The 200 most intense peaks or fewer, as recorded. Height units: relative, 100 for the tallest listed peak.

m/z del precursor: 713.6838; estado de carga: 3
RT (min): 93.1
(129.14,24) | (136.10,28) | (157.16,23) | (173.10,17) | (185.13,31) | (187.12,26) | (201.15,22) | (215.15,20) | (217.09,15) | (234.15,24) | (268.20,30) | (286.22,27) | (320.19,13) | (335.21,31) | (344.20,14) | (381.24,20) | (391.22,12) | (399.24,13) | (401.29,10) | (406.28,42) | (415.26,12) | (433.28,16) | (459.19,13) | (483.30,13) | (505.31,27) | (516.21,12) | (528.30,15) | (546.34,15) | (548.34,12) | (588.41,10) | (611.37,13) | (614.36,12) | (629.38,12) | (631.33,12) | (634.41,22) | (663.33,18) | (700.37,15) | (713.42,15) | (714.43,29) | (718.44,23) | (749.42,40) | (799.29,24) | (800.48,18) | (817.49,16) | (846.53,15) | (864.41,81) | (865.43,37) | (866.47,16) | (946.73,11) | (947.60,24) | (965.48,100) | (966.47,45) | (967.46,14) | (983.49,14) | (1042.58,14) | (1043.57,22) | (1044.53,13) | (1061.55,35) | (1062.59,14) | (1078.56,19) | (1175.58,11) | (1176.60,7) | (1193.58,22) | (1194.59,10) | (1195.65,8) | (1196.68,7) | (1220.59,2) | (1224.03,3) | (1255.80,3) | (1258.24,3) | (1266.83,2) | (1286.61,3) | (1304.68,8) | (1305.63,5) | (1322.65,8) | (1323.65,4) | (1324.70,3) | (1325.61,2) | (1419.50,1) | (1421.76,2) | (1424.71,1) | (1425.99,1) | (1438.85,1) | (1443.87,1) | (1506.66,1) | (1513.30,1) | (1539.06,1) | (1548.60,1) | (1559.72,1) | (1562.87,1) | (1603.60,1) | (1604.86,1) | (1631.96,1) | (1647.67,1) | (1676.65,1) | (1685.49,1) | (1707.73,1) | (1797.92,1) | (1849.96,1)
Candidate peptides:
  LATLFGDVEDLTDDEVATSK: confident, 99%
Chemical formula: C92H147N21O37; Calculated mass: 2138.0267 Da; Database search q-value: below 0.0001; Protein's organism: Mus musculus; Precursor neutral mass: 2138.030 Da; Order not fixed by the main ion series: L1-A2, G6-D7, S19-K20
Annotation: y2 (234.15), y3 (335.21), y4 (406.28), y5 (505.31), y6 (634.41), y7 (749.42), y8 (864.41), y9 (965.48), y9++ (483.30), y10 (1078.56), y11 (1193.58), y12 (1322.65), y13 (1421.76), b2 (185.13), b3 (286.22), b4 (399.24), b5 (546.34), b7 (718.44), b8 (817.49), b10 (1061.55), y1-H2O (129.14), y2-NH3 (217.09), y11-H2O (1175.58), y12-H2O (1304.68), b3-H2O (268.20), b4-H2O (381.24), b5-H2O (528.30), b7-H2O (700.37), b10-H2O (1043.57), b12-H2O++ (629.38), a2 (157.16), y8 isotope (865.43), y9 isotope (966.47), b10-H2O isotope (1044.53), b10 isotope (1062.59), y11 isotope (1194.59), y12 isotope (1323.65)

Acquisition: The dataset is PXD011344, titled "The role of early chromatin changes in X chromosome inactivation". Sample: Mus musculus. Recorded for this sample: strain: TX1072 female embryonic stem cell line or derived clone; material: embryonic stem cell nuclear extract; extract: anti-FLAG immunoprecipitation, on-bead digest. For digestion, trypsin was used. Spectra from Orbitrap Fusion, fragmentation method HCD. The fragment scans are low resolution (about ±0.5 m/z).